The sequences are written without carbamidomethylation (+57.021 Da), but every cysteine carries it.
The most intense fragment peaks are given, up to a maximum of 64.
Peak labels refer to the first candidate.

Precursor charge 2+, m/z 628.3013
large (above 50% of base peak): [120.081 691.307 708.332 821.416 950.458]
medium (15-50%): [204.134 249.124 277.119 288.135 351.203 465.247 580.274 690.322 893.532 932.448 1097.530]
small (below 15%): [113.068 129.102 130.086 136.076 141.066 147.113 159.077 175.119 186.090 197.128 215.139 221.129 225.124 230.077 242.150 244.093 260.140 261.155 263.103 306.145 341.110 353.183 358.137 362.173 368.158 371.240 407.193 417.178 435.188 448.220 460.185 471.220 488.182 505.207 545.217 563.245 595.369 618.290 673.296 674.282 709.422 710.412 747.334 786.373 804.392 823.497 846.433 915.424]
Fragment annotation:
y1 +K	147.11
y2 +G	204.13
y3 +F	351.20
y4 +N	465.25
y5 +D	580.27
y6 +Q	708.33
y7 +I	821.42
y8 +E	950.46
y9 +F	1097.53
b2 +GT	159.08
b3 +F	306.15
b4 +E	435.19
y1-H2O	129.10
y1-NH3	130.09
y4-NH3	448.22
y5-NH3	563.25
y6-H2O	690.32
y6-NH3	691.31
y7-NH3	804.39
y8-H2O	932.45
b2-H2O	141.07
b3-H2O	288.14
b4-H2O	417.18
a4	407.19
int(TF-CO)	221.13
int(DN)	230.08
int(IQ)	242.15
int(QD)	244.09
int(TF)	249.12
int(FE)	277.12
int(QDN)	358.14
int(IQDN)	471.22
int(QDNF)	505.21
F immonium	120.08
Best hit: GTFEIQDNFGK
P(correct): 99%
Precursor error: -0.0 ppm
Matched intensity: 83%
Cleavages seen: 9 of 10
Protein: Uncharacterized protein (g.18179, A0A1B6FYU9)
Location: 159-169

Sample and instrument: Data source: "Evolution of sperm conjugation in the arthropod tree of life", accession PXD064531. Proteins were cut into peptides with trypsin. Measured on Orbitrap Fusion Lumos.